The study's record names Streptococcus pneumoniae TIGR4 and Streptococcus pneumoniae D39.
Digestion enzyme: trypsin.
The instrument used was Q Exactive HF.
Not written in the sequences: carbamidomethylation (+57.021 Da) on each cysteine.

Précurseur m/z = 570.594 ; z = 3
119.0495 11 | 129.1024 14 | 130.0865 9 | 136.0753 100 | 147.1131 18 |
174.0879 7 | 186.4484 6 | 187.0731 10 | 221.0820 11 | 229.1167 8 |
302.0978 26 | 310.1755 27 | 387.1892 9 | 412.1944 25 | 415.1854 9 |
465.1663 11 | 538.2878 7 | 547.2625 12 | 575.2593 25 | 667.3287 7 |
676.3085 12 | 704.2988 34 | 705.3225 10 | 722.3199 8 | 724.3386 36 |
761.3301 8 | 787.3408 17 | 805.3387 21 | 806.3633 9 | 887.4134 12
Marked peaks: 136.0753 imm Y; 724.3386 y6; 704.2988 b6-H2O; 310.1755 y2; 302.0978 internal-GED; 575.2593 b5-H2O; 412.1944 b4-H2O; 805.3387 b7-H2O; 147.1131 y1; 129.1024 y1-H2O; 887.4134 y7; 187.0731 internal-GE; 130.0865 y1-NH3; 722.3199 b6; 229.1167 internal-DL; 667.3287 y5; 538.2878 y4
Assignment: ESGRYETYGEDLYK [high, 99%]
Matched intensity: 75%
Protein's organism: Streptococcus pneumoniae
Measured neutral mass: 1708.760 Da